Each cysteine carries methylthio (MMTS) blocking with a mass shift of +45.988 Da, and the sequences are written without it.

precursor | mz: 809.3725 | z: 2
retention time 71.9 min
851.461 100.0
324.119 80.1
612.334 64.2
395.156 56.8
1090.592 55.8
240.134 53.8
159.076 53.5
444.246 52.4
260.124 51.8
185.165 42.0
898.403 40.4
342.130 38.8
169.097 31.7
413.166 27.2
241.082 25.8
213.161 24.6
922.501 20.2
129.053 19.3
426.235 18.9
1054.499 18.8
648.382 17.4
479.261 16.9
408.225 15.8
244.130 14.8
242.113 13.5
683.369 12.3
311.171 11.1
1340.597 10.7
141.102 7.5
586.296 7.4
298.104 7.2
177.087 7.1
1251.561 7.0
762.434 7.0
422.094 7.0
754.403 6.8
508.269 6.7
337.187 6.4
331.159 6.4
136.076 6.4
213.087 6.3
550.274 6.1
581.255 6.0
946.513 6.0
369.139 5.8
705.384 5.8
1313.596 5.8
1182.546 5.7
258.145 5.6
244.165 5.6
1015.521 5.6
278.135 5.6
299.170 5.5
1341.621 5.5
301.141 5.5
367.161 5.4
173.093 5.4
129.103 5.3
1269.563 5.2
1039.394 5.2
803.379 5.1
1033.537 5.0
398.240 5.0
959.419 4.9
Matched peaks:
y2: 177.087
y3: 278.135
b2: 213.161
b4: 398.240
b6: 648.382
b8: 762.434
b10: 946.513
b11: 1033.537
b12: 1182.546
b13: 1269.563
b14: 1340.597
y2-H2O: 159.076
y3-H2O: 260.124
y4-H2O: 331.159
b11-H2O: 1015.521
b11-H2O++: 508.269
b13-H2O: 1251.561
a2: 185.165
GPS internal: 242.113
LGQ internal: 299.170
Matches:
  VLGQLHGGPSSCSATGT (confidence 0.99)
Formula: C65H108N20O24S2 | Calculated monoisotopic mass: 1616.7287 Da | Precursor mass error: +1.1 ppm | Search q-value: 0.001 | From protein: Protease 1 (P15636) | Species: Achromobacter lyticus | Specificity: one end was not made by the enzyme | Stretches of unproven order: V1-L2, G3-Q4, L5-H6, P9-S10, G16-T17

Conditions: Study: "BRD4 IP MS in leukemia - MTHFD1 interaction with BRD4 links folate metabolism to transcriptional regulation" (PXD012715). Sample species: Homo sapiens. Experimental condition: material: nuclear extract of leukemia cells; extract: BRD4 immunopurification, on-bead digest. Digested with trypsin. The instrument in this experiment was Q Exactive; ions were fragmented by HCD.